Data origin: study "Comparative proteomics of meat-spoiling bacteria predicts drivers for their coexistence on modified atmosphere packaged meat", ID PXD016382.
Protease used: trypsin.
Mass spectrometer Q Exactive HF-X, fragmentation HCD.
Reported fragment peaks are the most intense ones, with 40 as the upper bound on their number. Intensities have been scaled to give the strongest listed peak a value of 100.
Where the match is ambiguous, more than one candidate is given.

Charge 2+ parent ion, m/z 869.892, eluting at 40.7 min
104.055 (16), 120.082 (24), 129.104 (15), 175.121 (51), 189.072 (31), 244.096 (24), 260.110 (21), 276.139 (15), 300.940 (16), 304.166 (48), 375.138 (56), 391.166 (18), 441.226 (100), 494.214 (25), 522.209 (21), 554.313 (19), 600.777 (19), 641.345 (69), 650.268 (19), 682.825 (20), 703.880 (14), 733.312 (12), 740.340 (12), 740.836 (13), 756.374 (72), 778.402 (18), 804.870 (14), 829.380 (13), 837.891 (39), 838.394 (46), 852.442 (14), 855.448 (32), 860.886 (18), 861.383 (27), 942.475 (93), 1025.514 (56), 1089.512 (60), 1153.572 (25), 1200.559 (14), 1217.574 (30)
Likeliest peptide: MGADFQM(ox)SVDSIHER
Confidence: almost certain
Not ruled out: none close
Modifications: oxidation on M7; Theoretical neutral mass: 1737.7451 Da; Intensity explained: 91%; Bond coverage: 13 of 14; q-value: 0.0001; Observed mass: 1737.769 Da; Residues the ladder does not order: M1-G2
Assigned peaks: immonium M at 104.055, immonium F at 120.082, y1+ at 175.121, b2+ at 189.072, internal-GAD at 244.096, b3+ at 260.110, internal-FQ at 276.139, y2+ at 304.166, b4+ at 375.138, internal-DFQ at 391.166, y3+ at 441.226, a5+ at 494.214, b5+ at 522.209, y4+ at 554.313, y10-NH3++ at 600.777, y5+ at 641.345, b6+ at 650.268, y11++ at 682.825, b7-CH4SO+ at 733.312, y12++ at 740.340, y12++ iso1 at 740.836, y6+ at 756.374, precursor-CH4SO++ at 837.891, precursor-CH4SO++ iso1 at 838.394, y7+ at 855.448, precursor-H2O++ at 860.886, precursor-NH3++ at 861.383, y8+ at 942.475, y9-CH4SO+ at 1025.514, y9+ at 1089.512, y10-CH4SO+ at 1153.572, y10+ at 1217.574